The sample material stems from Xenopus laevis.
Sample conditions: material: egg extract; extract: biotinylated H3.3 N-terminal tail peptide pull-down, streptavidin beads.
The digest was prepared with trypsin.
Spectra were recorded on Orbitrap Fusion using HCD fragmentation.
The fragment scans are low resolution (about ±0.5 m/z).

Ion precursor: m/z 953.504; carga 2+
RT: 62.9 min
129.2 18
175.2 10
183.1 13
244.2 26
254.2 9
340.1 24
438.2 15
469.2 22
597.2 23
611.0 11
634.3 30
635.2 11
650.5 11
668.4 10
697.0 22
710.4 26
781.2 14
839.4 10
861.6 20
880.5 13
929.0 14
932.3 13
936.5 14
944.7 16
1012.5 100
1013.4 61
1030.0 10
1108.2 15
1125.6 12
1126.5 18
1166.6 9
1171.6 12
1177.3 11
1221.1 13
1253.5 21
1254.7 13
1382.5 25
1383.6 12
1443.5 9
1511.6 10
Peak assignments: 175.2 = y1 +R; 1012.5 = y9; 1125.6 = y10 +L; 1253.5 = y12 +GA; 1382.5 = y13 +E; 1511.6 = y14 +E; 861.6 = y16++ +PL; 710.4 = b7; 781.2 = b8 +A; 254.2 = a3; 944.7 = parent-H2O++; 1013.4 = y9 13C; 1254.7 = y12 13C; 1383.6 = y13 13C
Suggested sequence: IAPLEEGALPNNLAEAQR
Confidence: fairly high, 90%
Modifications: none; Calculated mass: 1904.9956 Da; Intensity explained: 47%; Backbone bonds with an ion: 8 of 17; Protein: MGC69168 protein (slc25a13.L, Q6PCF1); Location: 292-309; Species: Xenopus laevis; Order not fixed by the main ion series: I1-A2, P3-L4, P10-Q17